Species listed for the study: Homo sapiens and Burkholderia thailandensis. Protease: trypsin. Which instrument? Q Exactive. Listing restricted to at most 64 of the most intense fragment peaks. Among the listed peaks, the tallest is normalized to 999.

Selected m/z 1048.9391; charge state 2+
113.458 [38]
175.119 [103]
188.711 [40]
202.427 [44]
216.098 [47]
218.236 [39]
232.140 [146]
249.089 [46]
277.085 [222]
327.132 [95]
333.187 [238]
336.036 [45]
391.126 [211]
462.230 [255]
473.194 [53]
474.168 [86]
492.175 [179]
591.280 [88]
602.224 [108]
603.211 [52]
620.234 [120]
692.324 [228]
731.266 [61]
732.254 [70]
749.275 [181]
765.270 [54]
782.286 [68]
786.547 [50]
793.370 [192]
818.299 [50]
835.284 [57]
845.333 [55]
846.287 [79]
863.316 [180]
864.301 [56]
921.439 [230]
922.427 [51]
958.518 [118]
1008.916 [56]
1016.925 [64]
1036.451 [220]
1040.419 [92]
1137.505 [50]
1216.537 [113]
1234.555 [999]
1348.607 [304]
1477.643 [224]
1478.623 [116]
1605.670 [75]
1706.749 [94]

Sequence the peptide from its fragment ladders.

Neutral mass 2095.864 Da (precursor m/z 1048.9391, 2+).

y ladder from the C-terminus, baseline water + proton = 19.018:
y1 175.119: +156.101 = R
y2 232.140: +57.021 = G
y3 333.187: +101.047 = T
y4 462.230: +129.043 = E
y5 591.280: +129.050 = E
y6 692.324: +101.044 = T
y7 793.370: +101.046 = T
y8 921.439: +128.069 = Q
y9 1036.451: +115.012 = D
y10 1137.505: +101.054 = T
y11 1234.555: +97.050 = P
y12 1348.607: +114.052 = N
y13 1477.643: +129.036 = E
y15 1706.749: +229.106 = a gap that may be Q + T (this step gives no order)
Last y -> MH+ (whole peptide): 390.12 = a gap that this step does not resolve

b fragments, read from the N-terminus, starting with one proton (1.007):
b2 277.085: +276.078 = a gap that may be E + M(+15.99) (this step gives no order)
b3 391.126: +114.041 = N
b4 492.175: +101.049 = T
b5 620.234: +128.059 = Q
b6 749.275: +129.041 = E
b7 863.316: +114.041 = N

What the steps support is [gap 276.078]NTQENPTDQTTEETGR; they leave the rest open.

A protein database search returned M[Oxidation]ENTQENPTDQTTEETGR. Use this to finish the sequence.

- M[Oxidation]E: calculated 276.078, observed 276.078
Peptide mass: 2095.860 Da (calculated).

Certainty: almost certain
Annotation: y1 +R = 175.12 | y2 +G = 232.14 | y3 +T = 333.19 | y4 +E = 462.23 | y5 +E = 591.28 | y6 +T = 692.32 | y7 +T = 793.37 | y8 +Q = 921.44 | y9 +D = 1036.45 | y10 +T = 1137.51 | y11 +P = 1234.56 | y12 +N = 1348.61 | y13 +E = 1477.64 | y15 +TQ = 1706.75 | b2 +M[Oxidation]E = 277.09 | b3 +N = 391.13 | b4 +T = 492.18 | b5 +Q = 620.23 | b6 +E = 749.28 | b7 +N = 863.32 | y11-H2O = 1216.54 | b3-CH4SO = 327.13 | b4-H2O = 474.17 | b5-H2O = 602.22 | b5-NH3 = 603.21 | b6-H2O = 731.27 | b6-NH3 = 732.25 | b7-NH3 = 846.29 | a2 = 249.09 | precursor-NH3 2+ = 1040.42 | int(NT) = 216.10